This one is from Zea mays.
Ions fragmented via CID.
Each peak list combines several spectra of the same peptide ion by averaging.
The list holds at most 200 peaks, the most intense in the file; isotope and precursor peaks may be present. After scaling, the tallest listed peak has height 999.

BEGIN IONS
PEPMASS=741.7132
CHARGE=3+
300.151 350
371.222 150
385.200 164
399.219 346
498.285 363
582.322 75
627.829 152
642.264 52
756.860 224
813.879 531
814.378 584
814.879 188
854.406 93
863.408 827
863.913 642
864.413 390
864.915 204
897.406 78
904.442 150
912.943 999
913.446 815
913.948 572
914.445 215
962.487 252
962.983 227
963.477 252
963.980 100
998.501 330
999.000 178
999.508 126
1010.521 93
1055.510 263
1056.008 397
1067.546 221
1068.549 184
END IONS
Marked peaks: 582.32 -> y6 | 1010.52 -> y10 | 1067.55 -> y11 +G | 813.88 -> y16^2 | 863.41 -> y17^2 +V | 912.94 -> y18^2 +V | 962.49 -> y19^2 +V | 1055.51 -> y21^2 +DA | 300.15 -> b3 +IDA | 399.22 -> b4 +V | 498.29 -> b5 +V | 371.22 -> y4-NH3 | 854.41 -> y17-H2O^2 | 385.20 -> int(DAVV) | 814.38 -> y16^2 M+1 | 814.88 -> y16^2 M+2 | 863.91 -> y17^2 M+1 | 864.41 -> y17^2 M+2 | 864.92 -> y17^2 M+3 | 913.45 -> y18^2 M+1 | 913.95 -> y18^2 M+2 | 914.45 -> y18^2 M+3 | 962.98 -> y19^2 M+1 | 963.48 -> y19^2 M+2 | 963.98 -> y19^2 M+3 | 1056.01 -> y21^2 M+1 | 1068.55 -> y11 M+1
Assignment: IDAVVVDEESVGSVNQHGIGAK
Probability: 90%
Other possibilities: none in contention
Modifications: none
Monoisotopic mass: 2222.1179 Da
Share of listed intensity explained: 88%
Backbone bonds with an ion: 8 of 21
Order taken from the database: D2-A3, D7-V11, S13-Q16, H17-K22